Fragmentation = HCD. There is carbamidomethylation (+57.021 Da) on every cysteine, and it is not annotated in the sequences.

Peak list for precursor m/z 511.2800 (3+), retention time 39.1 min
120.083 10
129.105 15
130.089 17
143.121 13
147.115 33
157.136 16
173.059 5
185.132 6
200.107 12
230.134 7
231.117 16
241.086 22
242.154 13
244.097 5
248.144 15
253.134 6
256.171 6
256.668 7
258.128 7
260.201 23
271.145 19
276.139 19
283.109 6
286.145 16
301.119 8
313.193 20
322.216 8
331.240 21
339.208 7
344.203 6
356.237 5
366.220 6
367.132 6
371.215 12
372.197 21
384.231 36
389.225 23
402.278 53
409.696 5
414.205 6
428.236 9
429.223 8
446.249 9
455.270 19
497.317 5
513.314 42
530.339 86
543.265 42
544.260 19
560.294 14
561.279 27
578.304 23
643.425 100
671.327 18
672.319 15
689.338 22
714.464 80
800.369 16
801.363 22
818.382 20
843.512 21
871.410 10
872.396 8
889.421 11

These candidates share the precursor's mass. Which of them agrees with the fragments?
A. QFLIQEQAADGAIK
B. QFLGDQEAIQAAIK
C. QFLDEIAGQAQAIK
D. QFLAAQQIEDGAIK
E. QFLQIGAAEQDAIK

Result: B, QFLGDQEAIQAAIK. Counting the matched b and y ions gives 5 for A, 14 for B, 6 for C, 5 for D and 5 for E.

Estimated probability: 99%
What each peak is:
643.425: y6
530.339: y5
714.464: y7
402.278: y4
543.265: b5-H2O
513.314: y5-NH3
384.231: int(AIQA)
147.115: y1
561.279: b5
389.225: b3
260.201: y2
689.338: b6
801.363: b7-NH3
843.512: y8
372.197: b3-NH3
331.240: y3
313.193: int(AIQ)
818.382: b7
271.145: int(QAA)
276.139: b2
671.327: b6-H2O
130.089: y1-NH3
800.369: b7-H2O
286.145: int(LGD)
157.136: int(AI-CO)
129.105: y1-H2O
248.144: a2
242.154: int(IQ)
200.107: int(QA)
371.215: b3-H2O
889.421: b8
120.083: imm F
871.410: b8-H2O
446.249: b4
428.236: b4-H2O
429.223: b4-NH3
872.396: b8-NH3
322.216: y6++
301.119: int(GDQ)
258.128: b2-H2O
185.132: int(AI)
414.205: int(LGDQ)
256.171: int(AAI)
173.059: int(GD)
244.097: int(DQ)